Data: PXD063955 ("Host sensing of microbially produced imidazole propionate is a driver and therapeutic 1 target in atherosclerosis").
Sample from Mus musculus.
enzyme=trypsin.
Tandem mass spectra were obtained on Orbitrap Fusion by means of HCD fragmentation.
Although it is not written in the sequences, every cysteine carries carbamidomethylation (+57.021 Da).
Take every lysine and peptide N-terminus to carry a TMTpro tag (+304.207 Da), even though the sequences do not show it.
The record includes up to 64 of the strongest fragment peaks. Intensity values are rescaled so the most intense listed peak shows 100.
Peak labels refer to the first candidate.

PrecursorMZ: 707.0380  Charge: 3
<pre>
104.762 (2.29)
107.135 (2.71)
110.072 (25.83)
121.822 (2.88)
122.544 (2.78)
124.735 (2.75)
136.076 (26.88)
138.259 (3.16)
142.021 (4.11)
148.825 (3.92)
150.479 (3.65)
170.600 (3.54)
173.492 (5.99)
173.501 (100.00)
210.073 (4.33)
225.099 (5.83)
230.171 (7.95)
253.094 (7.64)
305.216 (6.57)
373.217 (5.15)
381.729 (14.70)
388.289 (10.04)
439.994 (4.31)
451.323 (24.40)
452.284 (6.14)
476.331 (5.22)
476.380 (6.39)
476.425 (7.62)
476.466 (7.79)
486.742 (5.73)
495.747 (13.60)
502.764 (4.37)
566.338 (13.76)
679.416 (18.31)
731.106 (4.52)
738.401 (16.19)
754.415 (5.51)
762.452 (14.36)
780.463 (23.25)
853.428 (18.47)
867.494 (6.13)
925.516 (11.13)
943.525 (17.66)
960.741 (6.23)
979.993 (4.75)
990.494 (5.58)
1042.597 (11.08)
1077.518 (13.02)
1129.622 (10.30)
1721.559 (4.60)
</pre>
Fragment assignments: 451.323 y1 | 738.401 y4 | 853.428 y5 | 990.494 y6 | 495.747 y6 2+ | 1077.518 y7 | 452.284 b1 | 566.338 b2 | 679.416 b3 | 780.463 b4 | 943.525 b5 | 1042.597 b6 | 1129.622 b7 | 486.742 y6-H2O 2+ | 762.452 b4-H2O | 925.516 b5-H2O | 225.099 internal-SH | 253.094 internal-HD | 110.072 H immonium | 136.076 Y immonium | 305.216 whole tag
Candidate peptides:
#1 FNLTYVSHDGDDK (99%)
Elemental formula: C82[13C]14H145N19[15N]4O30 | Cleavages seen: 10 of 12 | Protein match: Threonine--tRNA ligase 1, cytoplasmic (Tars1, Q9D0R2) | Location: 570-582 | Species: Mus musculus